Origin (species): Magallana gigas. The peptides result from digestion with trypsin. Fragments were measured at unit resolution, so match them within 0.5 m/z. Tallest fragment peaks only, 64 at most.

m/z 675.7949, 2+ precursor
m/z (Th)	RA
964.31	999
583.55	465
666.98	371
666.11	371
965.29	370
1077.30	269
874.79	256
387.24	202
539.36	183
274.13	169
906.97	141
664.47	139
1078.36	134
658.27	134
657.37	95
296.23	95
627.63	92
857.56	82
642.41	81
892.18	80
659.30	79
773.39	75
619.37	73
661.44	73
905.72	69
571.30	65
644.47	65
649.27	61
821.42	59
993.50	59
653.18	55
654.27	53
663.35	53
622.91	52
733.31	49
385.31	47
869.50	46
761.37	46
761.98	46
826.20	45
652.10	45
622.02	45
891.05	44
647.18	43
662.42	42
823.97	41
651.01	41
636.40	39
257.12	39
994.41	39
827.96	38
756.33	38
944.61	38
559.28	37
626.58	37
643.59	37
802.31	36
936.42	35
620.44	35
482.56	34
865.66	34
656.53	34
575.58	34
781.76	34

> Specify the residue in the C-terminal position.
Lysine [K].

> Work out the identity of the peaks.
964.31 (y8) | 1077.30 (y9 +L) | 539.36 (y9^2) | 274.13 (b2 +LC[Carbamidomethyl]) | 387.24 (b3 +L) | 666.98 (precursor-H2O^2) | 965.29 (y8 M+1) | 1078.36 (y9 M+1)

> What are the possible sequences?
LC[Carbamidomethyl]LPC[Carbamidomethyl]ADNEMK
Probability: 99%

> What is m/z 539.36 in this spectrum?
m/z 539.36 is y9^2: the last 9 residues (LPCADNEMK), charge 2+.

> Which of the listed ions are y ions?
y8 and y9.